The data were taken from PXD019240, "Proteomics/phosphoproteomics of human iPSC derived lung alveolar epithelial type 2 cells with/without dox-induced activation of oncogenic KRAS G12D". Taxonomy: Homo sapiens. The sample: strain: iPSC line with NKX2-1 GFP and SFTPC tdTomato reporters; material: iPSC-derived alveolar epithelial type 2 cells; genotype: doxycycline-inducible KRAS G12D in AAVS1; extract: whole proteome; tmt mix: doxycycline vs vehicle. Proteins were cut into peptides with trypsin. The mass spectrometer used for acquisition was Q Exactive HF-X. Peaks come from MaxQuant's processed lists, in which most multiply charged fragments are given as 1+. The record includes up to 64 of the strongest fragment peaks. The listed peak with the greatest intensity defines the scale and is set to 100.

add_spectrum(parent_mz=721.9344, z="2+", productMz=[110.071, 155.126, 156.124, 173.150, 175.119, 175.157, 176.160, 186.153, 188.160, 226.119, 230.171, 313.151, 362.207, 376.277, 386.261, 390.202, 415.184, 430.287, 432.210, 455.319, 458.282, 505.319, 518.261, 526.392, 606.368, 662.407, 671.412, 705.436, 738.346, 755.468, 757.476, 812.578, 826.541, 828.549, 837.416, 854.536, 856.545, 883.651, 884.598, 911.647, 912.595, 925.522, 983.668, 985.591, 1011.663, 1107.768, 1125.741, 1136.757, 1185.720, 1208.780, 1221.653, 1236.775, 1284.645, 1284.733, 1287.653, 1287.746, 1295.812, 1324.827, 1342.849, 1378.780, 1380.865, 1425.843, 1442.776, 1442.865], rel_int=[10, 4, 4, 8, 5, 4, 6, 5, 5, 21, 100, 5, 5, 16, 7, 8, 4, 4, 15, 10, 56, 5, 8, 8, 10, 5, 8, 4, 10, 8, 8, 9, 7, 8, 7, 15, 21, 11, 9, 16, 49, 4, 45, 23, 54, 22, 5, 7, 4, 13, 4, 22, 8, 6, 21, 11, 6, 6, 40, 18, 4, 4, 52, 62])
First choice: [TMT6plex]-K[Succinyl]PK[TMT6plex]VPQST (fairly high)
Precursor error: -0.3 ppm; Bond coverage: 5 of 7; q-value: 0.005; Taxon: Homo sapiens; Precursor neutral mass: 1441.854 Da; Order taken from the database: P2-K3, P5-Q6
Ion assignments:
tag ion 230.17
precursor 1442.87
b1 458.28
b4 1011.66
b3 912.60
a4 983.67
y7 985.59
b6 1236.78
y4 432.21
a6 1208.78
a3 884.60
b7++ 662.41
PQS internal 313.15
a1 430.29
y4-NH3 415.18